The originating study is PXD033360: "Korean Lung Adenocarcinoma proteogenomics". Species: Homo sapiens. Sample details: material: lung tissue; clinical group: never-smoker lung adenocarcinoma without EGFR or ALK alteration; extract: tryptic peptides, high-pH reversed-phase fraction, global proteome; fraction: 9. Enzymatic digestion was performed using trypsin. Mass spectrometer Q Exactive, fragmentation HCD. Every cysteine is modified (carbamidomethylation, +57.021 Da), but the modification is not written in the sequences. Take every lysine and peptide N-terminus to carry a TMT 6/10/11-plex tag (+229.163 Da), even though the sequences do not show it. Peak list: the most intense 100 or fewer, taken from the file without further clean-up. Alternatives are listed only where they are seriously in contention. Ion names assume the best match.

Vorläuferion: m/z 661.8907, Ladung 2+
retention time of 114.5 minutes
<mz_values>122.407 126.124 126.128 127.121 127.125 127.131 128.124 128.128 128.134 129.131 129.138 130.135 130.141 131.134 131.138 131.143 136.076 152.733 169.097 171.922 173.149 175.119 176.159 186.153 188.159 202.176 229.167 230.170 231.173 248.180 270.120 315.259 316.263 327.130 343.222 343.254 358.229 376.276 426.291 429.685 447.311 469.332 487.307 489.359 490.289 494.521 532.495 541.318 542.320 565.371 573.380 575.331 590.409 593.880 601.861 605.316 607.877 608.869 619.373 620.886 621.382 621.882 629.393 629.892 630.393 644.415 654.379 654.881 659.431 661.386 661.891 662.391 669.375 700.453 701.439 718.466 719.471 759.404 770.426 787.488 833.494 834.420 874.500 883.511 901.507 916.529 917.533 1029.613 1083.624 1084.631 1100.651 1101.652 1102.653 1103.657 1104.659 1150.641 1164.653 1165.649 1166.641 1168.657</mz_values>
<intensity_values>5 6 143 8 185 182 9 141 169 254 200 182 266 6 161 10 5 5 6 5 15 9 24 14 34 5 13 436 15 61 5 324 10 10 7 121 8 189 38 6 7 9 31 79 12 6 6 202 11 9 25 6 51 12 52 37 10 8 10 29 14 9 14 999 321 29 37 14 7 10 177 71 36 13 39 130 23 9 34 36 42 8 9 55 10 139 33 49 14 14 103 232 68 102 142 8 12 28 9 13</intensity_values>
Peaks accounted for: reporter ion 126.124, reporter ion 126.128, reporter ion 127.121, reporter ion 127.125, reporter ion 127.131, reporter ion 128.124, reporter ion 128.128, reporter ion 128.134, reporter ion 129.131, reporter ion 129.138, reporter ion 130.135, reporter ion 130.141, reporter ion 131.134, reporter ion 131.138, reporter ion 131.143, tag ion 230.170, tag ion isotope 231.173, a1+ 315.259, a1+ isotope 316.263, b1+ 343.254, y1+ 376.276, b2-CH4SO+ 426.291, y2+ 489.359, b2+ 490.289, b3-CH4SO+ 541.318, b3-CH4SO+ isotope 542.320, y3-NH3+ 573.380, y3+ 590.409, b3+ 605.316, prec-CH4SO++ 629.892, prec-CH4SO++ isotope 630.393, prec++ 661.891, prec++ isotope 662.391, b4-CH4SO+ 669.375, y4-H2O+ 700.453, y4-NH3+ 701.439, y4+ 718.466, y4+ isotope 719.471, b5-CH4SO+ 770.426, y5+ 833.494, b5+ 834.420, b6-CH4SO+ 883.511, y6-CH4SO+ 916.529, y6-CH4SO+ isotope 917.533
First choice: IM[Oxidation]DQTLK 99%
PTMs: oxidation on M2 | Molecular formula: C52[13C]8H105N11[15N]2O17S | Calculated mass: 1321.7681 Da | Mass error: -1.0 ppm | Matched intensity: 80% | Cleavages seen: 6 of 6 | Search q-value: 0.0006 | Observed mass: 1321.767 Da | Order not fixed by the main ion series: none